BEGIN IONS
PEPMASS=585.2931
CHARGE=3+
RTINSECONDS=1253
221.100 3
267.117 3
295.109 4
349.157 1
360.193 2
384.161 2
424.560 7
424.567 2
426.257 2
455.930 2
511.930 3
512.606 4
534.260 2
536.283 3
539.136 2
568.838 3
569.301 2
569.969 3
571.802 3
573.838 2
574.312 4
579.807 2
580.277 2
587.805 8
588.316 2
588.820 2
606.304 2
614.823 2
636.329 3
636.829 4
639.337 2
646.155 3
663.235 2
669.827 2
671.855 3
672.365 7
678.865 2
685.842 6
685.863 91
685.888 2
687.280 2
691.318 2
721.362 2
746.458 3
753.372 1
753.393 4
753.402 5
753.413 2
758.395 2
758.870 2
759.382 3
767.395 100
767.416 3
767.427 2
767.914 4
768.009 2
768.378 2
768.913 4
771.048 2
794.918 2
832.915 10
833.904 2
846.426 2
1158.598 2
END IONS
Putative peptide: KGNYAERVGAGAPVYMA
Certainty: highly likely
Modifications: none
Calculated monoisotopic mass: 1752.8617 Da
Precursor error: -2.4 ppm
Intensity explained: 63%
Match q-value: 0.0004
Precursor neutral mass: 1752.857 Da
Explained peaks:
221.100	y2
360.193	int. PVY
384.161	y3
534.260	b5
580.277	y5
587.805	b12²⁺
636.329	b13²⁺
636.829	b13²⁺ 13C
685.863	b14²⁺
758.395	b15-H2O²⁺
758.870	b15-NH3²⁺
767.395	b15²⁺
832.915	b16²⁺

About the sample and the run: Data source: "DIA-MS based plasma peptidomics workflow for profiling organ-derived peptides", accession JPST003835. Derived from Mus musculus. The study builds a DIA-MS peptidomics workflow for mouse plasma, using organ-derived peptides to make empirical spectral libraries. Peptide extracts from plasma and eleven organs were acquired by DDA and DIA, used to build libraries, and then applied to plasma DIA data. Sample conditions: material: liver; extract: endogenous peptide extract. Keep in mind that nobody digested this sample with a protease before measuring it. Spectrometer: timsTOF HT.